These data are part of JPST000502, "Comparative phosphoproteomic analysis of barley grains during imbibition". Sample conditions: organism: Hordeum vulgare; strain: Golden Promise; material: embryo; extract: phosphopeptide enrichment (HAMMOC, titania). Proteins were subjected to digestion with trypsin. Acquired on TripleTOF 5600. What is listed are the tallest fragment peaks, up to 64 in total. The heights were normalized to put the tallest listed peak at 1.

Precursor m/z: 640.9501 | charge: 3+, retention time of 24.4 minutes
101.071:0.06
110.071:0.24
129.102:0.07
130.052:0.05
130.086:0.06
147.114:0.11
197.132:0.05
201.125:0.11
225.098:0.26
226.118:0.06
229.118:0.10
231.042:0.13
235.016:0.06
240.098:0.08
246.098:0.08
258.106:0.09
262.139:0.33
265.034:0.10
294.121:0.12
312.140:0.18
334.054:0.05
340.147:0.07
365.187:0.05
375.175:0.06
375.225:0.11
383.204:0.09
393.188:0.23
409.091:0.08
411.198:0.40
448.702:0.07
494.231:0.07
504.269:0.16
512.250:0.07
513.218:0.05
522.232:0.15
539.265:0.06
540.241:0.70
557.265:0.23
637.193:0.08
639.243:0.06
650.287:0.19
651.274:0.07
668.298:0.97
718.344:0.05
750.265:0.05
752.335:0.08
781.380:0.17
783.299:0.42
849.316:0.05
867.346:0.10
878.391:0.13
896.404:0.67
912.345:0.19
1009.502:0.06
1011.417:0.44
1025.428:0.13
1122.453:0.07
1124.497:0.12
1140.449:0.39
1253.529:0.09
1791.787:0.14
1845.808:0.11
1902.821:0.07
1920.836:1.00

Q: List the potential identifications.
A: HSSVEQIDIC(+305.07)EIDK
Reliability: good
Other contenders: none in contention

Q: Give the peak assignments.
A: imm(Q) at 101.071, imm(H) at 110.071, y1-H2O+ at 129.102, y1-NH3+ at 130.086, y1+ at 147.114, VE-CO internal at 201.125, b2+ at 225.098, VE internal at 229.118, EQ-H2O internal at 240.098, EQ internal at 258.106, y2+ at 262.139, b3-H2O+ at 294.121, y3+ at 375.225, a4+ at 383.204, b4-H2O+ at 393.188, b4+ at 411.198, b8++ at 448.702, y4+ at 504.269, y6++ at 513.218, b5-H2O+ at 522.232, b5+ at 540.241, DIC(+305.07) internal at 637.193, b6-H2O+ at 650.287, b6-NH3+ at 651.274, b6+ at 668.298, b7+ at 781.380, b8-H2O+ at 878.391, b8+ at 896.404, y5+ at 912.345, b9+ at 1009.502, y6+ at 1025.428, y7-H2O+ at 1122.453, y7+ at 1140.449, y8+ at 1253.529, precursor+ at 1920.836

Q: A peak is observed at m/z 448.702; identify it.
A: The peak at m/z 448.702 belongs to b8++, i.e. the first 8 residues (HSSVEQID), charge 2+.

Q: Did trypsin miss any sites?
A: Count: 0.

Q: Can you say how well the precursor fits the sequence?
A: Error +2.3 ppm vs. calculated m/z 640.9486.

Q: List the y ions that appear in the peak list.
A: y1, y2, y3, y4, y5, y6, y7 and y8.